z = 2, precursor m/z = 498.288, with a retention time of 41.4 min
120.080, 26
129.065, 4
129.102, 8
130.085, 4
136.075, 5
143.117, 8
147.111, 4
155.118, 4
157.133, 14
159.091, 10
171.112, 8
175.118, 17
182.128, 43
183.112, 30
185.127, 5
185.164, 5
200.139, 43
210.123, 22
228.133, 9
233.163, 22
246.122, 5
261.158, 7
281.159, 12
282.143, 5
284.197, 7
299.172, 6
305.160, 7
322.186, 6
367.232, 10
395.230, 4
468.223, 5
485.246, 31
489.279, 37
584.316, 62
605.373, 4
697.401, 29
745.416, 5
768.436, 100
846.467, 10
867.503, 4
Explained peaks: {"y1 +R": 175.118, "y2 +F": 322.186, "y3 +Y": 485.246, "y4 +V": 584.316, "y5 +I": 697.401, "y6 +A": 768.436, "y7 +V": 867.503, "b2 +QV": 228.133, "b3 +A": 299.172, "y2-NH3": 305.160, "y3-NH3": 468.223, "b2-H2O": 210.123, "b3-H2O": 281.159, "b3-NH3": 282.143, "b4-NH3": 395.230, "a2": 200.139, "precursor-H2O²⁺": 489.279, "internal-VA-CO": 143.117, "internal-AI-CO": 157.133, "internal-VA": 171.112, "internal-AI": 185.127, "internal-VAI": 284.197, "immonium F": 120.080, "immonium Y": 136.075}
Peptide candidates: {"QVAIVYFR": "very high, 99%"}
Mods: none; Elemental formula: C48H74N12O11; Monoisotopic mass: 994.5600 Da; Share of listed intensity explained: 73%; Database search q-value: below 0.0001; Protein: Glutathione synthetase (gss-1, Q21549); Residues: 274-281; Taxon: Caenorhabditis elegans; Neutral mass: 994.561 Da; Residues whose order the peaks leave open: none

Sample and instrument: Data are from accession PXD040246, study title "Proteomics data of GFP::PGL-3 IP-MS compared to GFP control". Sample species: Caenorhabditis elegans. Conditions of this sample: material: embryos; treatment: heat stress (26 °C); extract: GFP-Trap immunoprecipitation. enzyme=trypsin. The instrument in this experiment was Orbitrap Exploris 480; ions were fragmented by HCD.